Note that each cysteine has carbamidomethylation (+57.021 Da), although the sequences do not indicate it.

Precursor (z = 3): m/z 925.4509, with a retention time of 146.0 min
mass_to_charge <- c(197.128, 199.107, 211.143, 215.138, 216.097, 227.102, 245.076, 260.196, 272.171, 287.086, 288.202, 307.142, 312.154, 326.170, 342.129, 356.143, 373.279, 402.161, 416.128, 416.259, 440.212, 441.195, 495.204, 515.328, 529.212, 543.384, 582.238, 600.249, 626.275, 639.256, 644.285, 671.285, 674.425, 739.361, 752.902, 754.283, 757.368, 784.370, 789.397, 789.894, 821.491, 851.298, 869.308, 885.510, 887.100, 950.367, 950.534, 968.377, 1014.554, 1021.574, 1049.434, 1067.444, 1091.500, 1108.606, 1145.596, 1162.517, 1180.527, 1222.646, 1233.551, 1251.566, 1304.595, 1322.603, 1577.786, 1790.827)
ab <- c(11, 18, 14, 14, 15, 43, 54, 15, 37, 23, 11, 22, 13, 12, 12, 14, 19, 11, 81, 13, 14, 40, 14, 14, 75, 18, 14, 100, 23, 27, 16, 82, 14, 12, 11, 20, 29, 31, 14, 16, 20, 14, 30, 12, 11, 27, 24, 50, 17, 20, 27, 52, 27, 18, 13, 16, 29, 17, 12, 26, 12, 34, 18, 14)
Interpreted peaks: 260.196 -> y2; 373.279 -> y3; 543.384 -> y5; 674.425 -> y6; 821.491 -> y7; 950.534 -> y8; 1021.574 -> y9; 1108.606 -> y10; 1222.646 -> y11; 1577.786 -> y14; 789.397 -> y14^2+; 644.285 -> b6; 757.368 -> b7; 312.154 -> b3-H2O; 440.212 -> b4-H2O; 441.195 -> b4-NH3; 626.275 -> b6-H2O; 739.361 -> b7-H2O; 1180.527 -> b11-NH3; 215.138 -> a2; 326.170 -> DLP internal; 342.129 -> DPE internal; 356.143 -> PEE internal; 402.161 -> SQAD internal; 789.894 -> y14^2+ M+1
Best candidate: ELSQADLPEVDPEENSAEFMGILIK (near certain, 99%)
PTMs: none
Elemental formula: C121H192N28O44S
Explained intensity: 29%
Cleavages seen: 12 of 24
Protein: Exocyst complex component Sec8 (EXOC4, A0A671Z1S1)
Organism: Sparus aurata
Residues whose order the peaks leave open: E1-D6, P8-D11, P12-E14, G21-I22, I24-K25

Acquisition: Sample: Sparus aurata. Recorded for this sample: material: skin mucus; treatment: hypoxia. Cleaved with trypsin. The mass spectrometer was Q Exactive.